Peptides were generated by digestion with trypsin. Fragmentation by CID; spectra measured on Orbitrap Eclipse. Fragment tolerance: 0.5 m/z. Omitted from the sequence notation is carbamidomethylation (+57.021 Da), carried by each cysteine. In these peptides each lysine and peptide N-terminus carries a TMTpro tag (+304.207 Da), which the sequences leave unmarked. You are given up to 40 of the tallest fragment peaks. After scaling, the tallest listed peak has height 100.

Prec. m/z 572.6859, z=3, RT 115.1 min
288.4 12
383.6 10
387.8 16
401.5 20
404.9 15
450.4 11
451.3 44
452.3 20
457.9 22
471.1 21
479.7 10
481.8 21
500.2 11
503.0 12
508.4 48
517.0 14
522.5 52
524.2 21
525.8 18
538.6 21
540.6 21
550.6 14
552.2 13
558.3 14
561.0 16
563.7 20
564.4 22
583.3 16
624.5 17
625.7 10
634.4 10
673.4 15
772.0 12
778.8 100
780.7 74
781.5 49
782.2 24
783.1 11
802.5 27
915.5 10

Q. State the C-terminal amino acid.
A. Arginine, i.e. R.

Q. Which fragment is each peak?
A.
673.4 y6+
802.5 y7+
915.5 y8+
457.9 b5++
522.5 b6++
288.4 b2++ or y2+
401.5 b4++ or y7++
558.3 b2-NH3+ or b7++

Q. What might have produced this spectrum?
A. RNLIIEAVTNLR
P(correct): 95%
Other contenders: none found

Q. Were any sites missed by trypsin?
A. n = 1; after R1.

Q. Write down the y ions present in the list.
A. y6, y7 and y8.

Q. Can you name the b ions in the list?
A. b5 and b6.